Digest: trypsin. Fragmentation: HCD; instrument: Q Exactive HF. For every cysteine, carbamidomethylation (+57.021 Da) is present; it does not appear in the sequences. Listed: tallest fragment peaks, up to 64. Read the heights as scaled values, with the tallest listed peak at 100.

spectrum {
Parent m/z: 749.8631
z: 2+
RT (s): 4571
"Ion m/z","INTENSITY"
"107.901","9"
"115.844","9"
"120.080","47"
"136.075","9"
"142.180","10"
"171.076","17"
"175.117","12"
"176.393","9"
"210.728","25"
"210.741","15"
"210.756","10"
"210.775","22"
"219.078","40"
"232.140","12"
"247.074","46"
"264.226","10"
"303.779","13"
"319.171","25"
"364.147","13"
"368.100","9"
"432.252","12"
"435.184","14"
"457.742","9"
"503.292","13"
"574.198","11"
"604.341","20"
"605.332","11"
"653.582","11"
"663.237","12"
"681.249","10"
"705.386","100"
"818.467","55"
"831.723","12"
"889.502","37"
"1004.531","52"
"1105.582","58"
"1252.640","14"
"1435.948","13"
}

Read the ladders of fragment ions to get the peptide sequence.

The precursor at m/z 749.8631 with charge 2+ has a neutral mass of 1497.712 Da.

y ladder, starting at 19.018 for water plus a proton, read from the C-terminus:
y1 175.117: +156.099 = R
y2 232.140: +57.023 = G
y3 319.171: +87.031 = S
y4 432.252: +113.081 = L/I
y5 503.292: +71.040 = A
y6 604.341: +101.049 = T
y7 705.386: +101.045 = T
y8 818.467: +113.081 = L/I
y9 889.502: +71.035 = A
y10 1004.531: +115.029 = D
y11 1105.582: +101.051 = T
y12 1252.640: +147.058 = F
Taking the last y ion from MH+ leaves 246.08 = perhaps D + M (order unknown)

For the b series, read from the N-terminus and start from a proton (1.007):
b2 247.074: +246.067 = perhaps D + M (order unknown)
b? 681.249: +434.175 = unidentified residues

From these steps alone: <gap 246.067>FTDALTTALSGR. L stands for leucine or isoleucine, which have the same mass.

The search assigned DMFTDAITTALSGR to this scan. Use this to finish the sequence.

Gap 246.067 -> DM (246.067)
Total: 1497.713 Da calculated, 1497.712 Da from the precursor.

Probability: 99%
Fragment ions: 175.117 = y1, 232.140 = y2, 319.171 = y3, 432.252 = y4, 503.292 = y5, 604.341 = y6, 705.386 = y7, 818.467 = y8, 889.502 = y9, 1004.531 = y10, 1105.582 = y11, 1252.640 = y12, 247.074 = b2, 681.249 = b6, 663.237 = b6-18, 219.078 = a2, 364.147 = internal FTD, 435.184 = internal FTDA, 120.080 = imm(F)